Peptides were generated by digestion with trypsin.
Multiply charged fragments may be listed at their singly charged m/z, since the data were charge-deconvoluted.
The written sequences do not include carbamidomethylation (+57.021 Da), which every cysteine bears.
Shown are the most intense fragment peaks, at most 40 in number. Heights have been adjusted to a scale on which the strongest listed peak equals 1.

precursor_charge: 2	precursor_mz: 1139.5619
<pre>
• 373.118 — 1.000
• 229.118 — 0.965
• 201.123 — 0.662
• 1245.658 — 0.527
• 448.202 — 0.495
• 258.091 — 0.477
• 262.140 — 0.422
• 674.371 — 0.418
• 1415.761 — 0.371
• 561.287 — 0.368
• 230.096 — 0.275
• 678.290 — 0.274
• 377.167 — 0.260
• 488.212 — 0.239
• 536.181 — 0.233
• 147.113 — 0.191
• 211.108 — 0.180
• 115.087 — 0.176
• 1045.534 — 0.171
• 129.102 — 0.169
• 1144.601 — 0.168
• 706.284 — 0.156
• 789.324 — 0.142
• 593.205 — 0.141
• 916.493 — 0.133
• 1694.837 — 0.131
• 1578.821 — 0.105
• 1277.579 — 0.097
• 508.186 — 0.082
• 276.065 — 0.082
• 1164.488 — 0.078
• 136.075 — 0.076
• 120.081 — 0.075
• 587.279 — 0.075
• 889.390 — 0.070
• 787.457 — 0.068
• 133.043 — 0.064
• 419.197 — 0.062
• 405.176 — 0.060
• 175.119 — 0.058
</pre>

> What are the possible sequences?
EVVPCDYGLTVEEILLADDK (very strong)

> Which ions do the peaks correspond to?
147.11 → y1
262.14 → y2
377.17 → y3
448.20 → y4
561.29 → y5
674.37 → y6
787.46 → y7
916.49 → y8
1045.53 → y9
1144.60 → y10
1245.66 → y11
1415.76 → y13
1578.82 → y14
229.12 → b2
129.10 → y1-H2O
211.11 → b2-H2O
201.12 → a2
230.10 → int. PC-CO
258.09 → int. PC
276.07 → int. CD
373.12 → int. PCD
536.18 → int. PCDY
593.21 → int. PCDYG
706.28 → int. PCDYGL
133.04 → immonium C(cam)
136.08 → immonium Y